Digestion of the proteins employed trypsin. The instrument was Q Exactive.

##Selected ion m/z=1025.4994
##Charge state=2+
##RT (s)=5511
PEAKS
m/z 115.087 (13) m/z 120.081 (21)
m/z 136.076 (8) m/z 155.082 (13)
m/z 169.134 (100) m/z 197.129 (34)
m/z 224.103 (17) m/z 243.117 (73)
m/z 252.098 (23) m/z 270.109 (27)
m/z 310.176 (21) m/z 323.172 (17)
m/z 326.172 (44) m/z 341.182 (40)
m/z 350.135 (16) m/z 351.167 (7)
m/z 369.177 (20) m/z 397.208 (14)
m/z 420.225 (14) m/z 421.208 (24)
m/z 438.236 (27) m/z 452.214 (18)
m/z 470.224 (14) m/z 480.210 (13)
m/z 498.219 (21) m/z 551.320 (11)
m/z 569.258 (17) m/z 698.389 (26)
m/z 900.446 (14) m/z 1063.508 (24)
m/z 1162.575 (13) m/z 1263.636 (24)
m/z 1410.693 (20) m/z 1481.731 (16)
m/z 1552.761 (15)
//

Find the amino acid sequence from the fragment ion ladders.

Precursor record: m/z 1025.4994 | charge 2+ | neutral mass 2048.984 Da.

y series read C-terminus first; origin at water plus a proton (19.018):
y2 310.176: +291.158 = a mass that would fit K + Y
y3 438.236: +128.060 = Q
y4 551.320: +113.084 = L/I
y5 698.389: +147.069 = F
y7 900.446: +202.057 = a mass that would fit D + S
y8 1063.508: +163.062 = Y
y9 1162.575: +99.067 = V
y10 1263.636: +101.061 = T
y11 1410.693: +147.057 = F
y12 1481.731: +71.038 = A
y13 1552.761: +71.030 = A
From the last y ion to the whole peptide (MH+): 497.23 = unidentified residues

Starting from a proton (1.007), the b series reads from the N-terminus:
b ion 270.109: +269.102 = unidentified residues
b ion 369.177: +99.068 = V
b ion 498.219: +129.042 = E
b ion 569.258: +71.039 = A

Putting the steps together: <269.102>VEAAFTVY<202.057>FLQ<291.158>. This is not a full sequence. Each L may be isoleucine.

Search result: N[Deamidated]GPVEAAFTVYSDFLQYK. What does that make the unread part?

- N[Deamidated]GP: calculated 269.101, observed 269.102
- SD: calculated 202.059, observed 202.057
- YK: calculated 291.158, observed 291.158
Calculated mass 2048.973 Da; observed 2048.984 Da.

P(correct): 98%
Ions assigned:
  169.134 internal-PV-CO
  326.172 internal-PVE
  341.182 a4
  197.129 internal-PV
  270.109 b3
  438.236 y3
  698.389 y5
  421.208 y3-NH3
  1263.636 y10
  1063.508 y8
  252.098 b3-H2O
  310.176 y2
  498.219 b5
  120.081 imm(F)
  369.177 b4
  1410.693 y11
  569.258 b6
  350.135 internal-SDF
  1481.731 y12
  1552.761 y13
  397.208 internal-PVEA
  900.446 y7
  470.224 a5
  420.225 y3-H2O
  480.210 b5-H2O
  1162.575 y9
  155.082 internal-GP
  551.320 y4
  136.076 imm(Y)
  351.167 b4-H2O